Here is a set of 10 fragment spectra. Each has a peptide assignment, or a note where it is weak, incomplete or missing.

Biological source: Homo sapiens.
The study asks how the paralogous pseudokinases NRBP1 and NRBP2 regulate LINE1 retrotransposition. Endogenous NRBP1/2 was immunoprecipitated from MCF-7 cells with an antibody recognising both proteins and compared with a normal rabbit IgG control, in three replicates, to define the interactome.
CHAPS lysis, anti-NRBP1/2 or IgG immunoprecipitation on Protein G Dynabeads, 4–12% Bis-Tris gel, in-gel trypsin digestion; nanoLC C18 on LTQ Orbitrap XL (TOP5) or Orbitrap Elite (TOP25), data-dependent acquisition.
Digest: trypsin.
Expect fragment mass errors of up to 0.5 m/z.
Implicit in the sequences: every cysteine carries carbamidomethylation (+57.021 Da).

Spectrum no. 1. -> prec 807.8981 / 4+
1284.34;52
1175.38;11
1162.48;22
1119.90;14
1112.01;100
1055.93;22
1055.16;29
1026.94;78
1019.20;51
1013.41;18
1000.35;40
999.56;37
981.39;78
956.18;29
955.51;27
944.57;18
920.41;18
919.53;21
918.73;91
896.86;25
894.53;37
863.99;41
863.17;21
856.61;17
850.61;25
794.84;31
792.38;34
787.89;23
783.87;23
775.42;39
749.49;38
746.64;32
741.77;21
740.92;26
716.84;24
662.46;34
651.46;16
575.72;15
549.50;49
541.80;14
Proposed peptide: not identified

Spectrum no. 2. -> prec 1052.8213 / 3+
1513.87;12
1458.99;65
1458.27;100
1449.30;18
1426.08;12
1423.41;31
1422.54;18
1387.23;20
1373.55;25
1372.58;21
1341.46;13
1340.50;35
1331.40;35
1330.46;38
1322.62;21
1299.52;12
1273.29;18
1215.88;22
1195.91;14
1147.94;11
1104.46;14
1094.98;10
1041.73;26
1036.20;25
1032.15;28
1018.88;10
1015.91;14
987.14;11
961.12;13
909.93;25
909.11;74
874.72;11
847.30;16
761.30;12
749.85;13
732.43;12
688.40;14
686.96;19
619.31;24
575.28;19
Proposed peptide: LQAALDDE(+14.02)EAGGRPAM(+15.99)EPGNGSLDLGGDSAGR (confidence 0.15); else LQAALDDEE(+14.02)AGGRPAM(+15.99)EPGNGSLDLGGDSAGR (confidence 0.15)
Interpreted peaks for the first candidate:
* 1458.27 = y30^2
* 909.11 = y19^2
* 1330.46 = y27^2
* 1340.50 = b13
* 619.31 = y7
* 1215.88 = y25^2
* 1322.62 = b13-H2O
* 1372.58 = y15
* 1387.23 = y28^2
* 686.96 = y15^2
* 1273.29 = y26^2
* 1422.54 = y29^2
* 1449.30 = y30-H2O^2
* 847.30 = y9
* 1015.91 = y21^2
* 1104.46 = y12
* 961.12 = b19-H2O^2
* 1341.46 = b13 isotope
* 732.43 = y8
* 987.14 = y20^2

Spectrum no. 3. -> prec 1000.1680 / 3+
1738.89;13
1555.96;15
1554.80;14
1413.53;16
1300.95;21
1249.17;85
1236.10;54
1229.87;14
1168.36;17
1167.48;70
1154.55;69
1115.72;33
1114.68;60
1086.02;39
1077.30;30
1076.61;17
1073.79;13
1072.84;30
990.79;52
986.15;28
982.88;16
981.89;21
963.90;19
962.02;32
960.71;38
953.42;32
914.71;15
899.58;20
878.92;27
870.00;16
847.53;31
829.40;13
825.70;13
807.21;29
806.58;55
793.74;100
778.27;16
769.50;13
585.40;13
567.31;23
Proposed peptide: (+26.02)-DYSHYYTTIQDLRDKILGATIENSR (confidence 0.30)
Interpreted peaks:
* 793.74 = y14^2
* 1154.55 = y20^2
* 1236.10 = y21^2
* 960.71 = y9
* 953.42 = y24^3
* 847.53 = y8
* 1072.84 = y19^2
* 899.58 = b14^2
* 963.90 = b15^2
* 1076.61 = b17^2
* 1413.53 = b11
* 870.00 = y22^3
* 829.40 = y8-H2O

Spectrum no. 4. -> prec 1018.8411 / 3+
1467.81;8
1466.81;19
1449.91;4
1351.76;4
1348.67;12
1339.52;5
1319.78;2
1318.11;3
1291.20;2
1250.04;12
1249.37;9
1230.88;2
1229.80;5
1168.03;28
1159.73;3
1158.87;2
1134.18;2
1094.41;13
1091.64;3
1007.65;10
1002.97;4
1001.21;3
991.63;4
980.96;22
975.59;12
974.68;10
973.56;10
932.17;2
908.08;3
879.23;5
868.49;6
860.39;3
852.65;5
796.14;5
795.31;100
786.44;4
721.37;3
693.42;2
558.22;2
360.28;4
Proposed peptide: DW(+31.99)SHYFKIIEDLRAQIFANTVDNAR (confidence 0.35)
Interpreted peaks:
* 795.31 = y14^2
* 1168.03 = y20^2
* 980.96 = y24^3
* 1466.81 = b11
* 1094.41 = y19^2
* 973.56 = y17^2
* 1007.65 = y9
* 1249.37 = y21^2
* 1467.81 = b11 isotope
* 868.49 = b6
* 852.65 = y15^2
* 360.28 = y3
* 1351.76 = b10
* 1318.11 = y22^2
* 721.37 = b5
* 1091.64 = b8-H2O
* 558.22 = b4
* 1158.87 = y20-H2O^2
* 693.42 = a5
* 1319.78 = y12

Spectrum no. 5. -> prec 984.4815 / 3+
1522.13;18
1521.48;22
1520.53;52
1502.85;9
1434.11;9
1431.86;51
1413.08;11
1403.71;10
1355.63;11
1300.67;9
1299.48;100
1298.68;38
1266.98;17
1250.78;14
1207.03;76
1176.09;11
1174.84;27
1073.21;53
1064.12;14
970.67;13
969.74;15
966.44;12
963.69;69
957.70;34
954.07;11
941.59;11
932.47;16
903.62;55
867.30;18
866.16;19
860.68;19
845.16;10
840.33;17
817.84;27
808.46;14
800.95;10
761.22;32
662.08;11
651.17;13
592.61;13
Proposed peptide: (+26.02)-SNQPSPAVHSSTVIPTGAYGQVAHSM(+15.99)ASK (confidence 0.25)
Interpreted peaks:
* 1207.03 = b24^2 or y24^2
* 1073.21 = y21^2
* 1520.53 = y15
* 1431.86 = b14
* 1298.68 = y26^2
* 761.22 = y15^2
* 817.84 = y16^2
* 1521.48 = y15 isotope
* 808.46 = y16-H2O^2
* 1064.12 = y21-H2O^2
* 1250.78 = b25^2
* 662.08 = y13^2

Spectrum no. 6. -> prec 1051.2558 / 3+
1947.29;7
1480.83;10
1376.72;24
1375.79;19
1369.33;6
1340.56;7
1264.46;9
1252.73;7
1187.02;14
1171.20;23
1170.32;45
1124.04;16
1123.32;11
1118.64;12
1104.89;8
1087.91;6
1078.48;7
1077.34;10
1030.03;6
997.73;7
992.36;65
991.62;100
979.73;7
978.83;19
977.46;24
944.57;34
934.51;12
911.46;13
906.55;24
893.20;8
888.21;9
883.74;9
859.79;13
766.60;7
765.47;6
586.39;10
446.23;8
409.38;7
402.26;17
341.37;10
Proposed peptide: (+26.02)-AGGITQVQYILPTLPQQLQVAPAPAPAPGTK (confidence 0.35)
Interpreted peaks:
* 991.62 = y20^2
* 944.57 = b9
* 906.55 = y10
* 977.46 = y11
* 1375.79 = b27^2
* 402.26 = y4
* 1124.04 = b21^2
* 934.51 = y19-NH3^2 or y19-H2O^2
* 883.74 = y18-H2O^2
* 1104.89 = y22^2
* 1340.56 = b26^2

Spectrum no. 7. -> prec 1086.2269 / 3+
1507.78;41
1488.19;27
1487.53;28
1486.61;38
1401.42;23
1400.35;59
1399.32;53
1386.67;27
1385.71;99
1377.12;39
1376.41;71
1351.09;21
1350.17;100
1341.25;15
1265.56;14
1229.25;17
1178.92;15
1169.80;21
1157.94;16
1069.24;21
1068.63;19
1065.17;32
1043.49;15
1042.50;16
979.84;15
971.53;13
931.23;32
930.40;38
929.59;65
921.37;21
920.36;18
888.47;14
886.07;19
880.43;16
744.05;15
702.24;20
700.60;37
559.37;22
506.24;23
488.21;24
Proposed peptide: KYTLPPGVDPTQVSSSLSPEGTLTVE(+14.02)APM(+15.99)PK (confidence 0.20); else KYTLPPGVDPTQVSSSLSPE(+14.02)GTLTVEAPM(+15.99)PK (confidence 0.10)
Interpreted peaks for the first candidate:
* 1350.17 = b26^2
* 1385.71 = b27^2
* 1376.41 = y27^2
* 929.59 = b18^2
* 1486.61 = y14
* 700.60 = y13^2 or b6
* 1487.53 = y14 isotope
* 488.21 = y4
* 506.24 = b4
* 559.37 = y5
* 702.24 = y6
* 1068.63 = b10
* 886.07 = b17^2
* 920.36 = b18-H2O^2
* 1042.50 = b20^2
* 744.05 = y14^2
* 971.53 = b9

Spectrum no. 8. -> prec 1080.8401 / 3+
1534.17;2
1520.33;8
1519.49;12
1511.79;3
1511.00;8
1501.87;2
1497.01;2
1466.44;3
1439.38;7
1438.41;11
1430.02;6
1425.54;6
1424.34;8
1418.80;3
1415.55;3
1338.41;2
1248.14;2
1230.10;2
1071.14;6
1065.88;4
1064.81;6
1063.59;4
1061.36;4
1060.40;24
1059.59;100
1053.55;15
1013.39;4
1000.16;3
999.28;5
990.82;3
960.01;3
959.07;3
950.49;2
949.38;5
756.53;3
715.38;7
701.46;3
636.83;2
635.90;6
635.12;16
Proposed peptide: RPQYSNPPVQ(+0.98)GEVM(+15.99)EGADNQGAGEQGRPVR (confidence 0.20); else RPQYSNPPVQGEVM(+15.99)EGADNQGAGEQ(+0.98)GRPVR (confidence 0.10); else RPQYSNPPVQGEVM(+15.99)EGADNQ(+0.98)GAGEQGRPVR (confidence 0.10); else RPQYSNPPVQGEVM(+15.99)EGADN(+0.98)QGAGEQGRPVR (confidence 0.05)
Interpreted peaks for the first candidate:
* 635.12 = y12^2
* 756.53 = y15^2
* 1248.14 = y24^2

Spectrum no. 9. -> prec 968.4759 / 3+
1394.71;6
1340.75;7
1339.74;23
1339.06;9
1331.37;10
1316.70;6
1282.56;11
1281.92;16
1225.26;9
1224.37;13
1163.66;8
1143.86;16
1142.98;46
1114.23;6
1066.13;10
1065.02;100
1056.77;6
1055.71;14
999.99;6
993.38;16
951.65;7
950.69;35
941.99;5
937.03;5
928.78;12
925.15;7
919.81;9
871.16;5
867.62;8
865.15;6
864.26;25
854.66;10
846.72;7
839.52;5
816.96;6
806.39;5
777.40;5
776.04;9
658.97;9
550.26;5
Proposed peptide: LIDDYGVEE(+14.02)EPAELPEGTSLTVDNKR (confidence 0.15); else LIDDYGVEEEPAE(+14.02)LPEGTSLTVDNKR (confidence 0.10); else LIDDYGVE(+14.02)EEPAELPEGTSLTVDNKR (confidence 0.10)
Interpreted peaks for the first candidate:
* 1065.02 = y19^2
* 1142.98 = y21^2
* 864.26 = y16^2
* 1281.92 = y23^2
* 1055.71 = y19-H2O^2
* 1224.37 = y22^2
* 928.78 = y17^2
* 919.81 = y17-H2O^2 or y17-NH3^2
* 1339.06 = y24^2
* 658.97 = y12^2
* 999.99 = y18^2
* 1114.23 = y20^2
* 1316.70 = y12
* 806.39 = y15-H2O^2

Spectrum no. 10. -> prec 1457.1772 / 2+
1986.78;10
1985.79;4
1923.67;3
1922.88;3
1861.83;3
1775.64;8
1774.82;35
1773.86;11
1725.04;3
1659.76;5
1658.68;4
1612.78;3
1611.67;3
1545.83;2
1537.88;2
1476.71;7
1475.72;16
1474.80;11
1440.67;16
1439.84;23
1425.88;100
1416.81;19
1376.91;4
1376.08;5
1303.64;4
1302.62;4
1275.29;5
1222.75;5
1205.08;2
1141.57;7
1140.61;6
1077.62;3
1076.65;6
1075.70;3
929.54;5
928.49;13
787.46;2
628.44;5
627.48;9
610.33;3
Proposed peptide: RLLEDGEDFNLGDALDSSNSM(+15.99)QTIQ(+0.98)K (confidence 0.30); else RLLEDGEDFNLGDALDSSNSM(+15.99)Q(+0.98)TIQK (confidence 0.30); else RLLEDGEDFNLGDALDSSN(+0.98)SM(+15.99)QTIQK (confidence 0.20)
Interpreted peaks for the first candidate:
* 1439.84 = y13
* 1440.67 = y13 isotope
* 928.49 = b8
* 1773.86 = b16
* 1474.80 = b13
* 627.48 = b5
* 1140.61 = y10
* 929.54 = b8 isotope
* 1303.64 = b11 isotope
* 1302.62 = b11
* 1612.78 = y15 isotope
* 610.33 = b5-NH3
* 1075.70 = b9
* 1611.67 = y15
* 1545.83 = b14
* 1537.88 = y14-NH3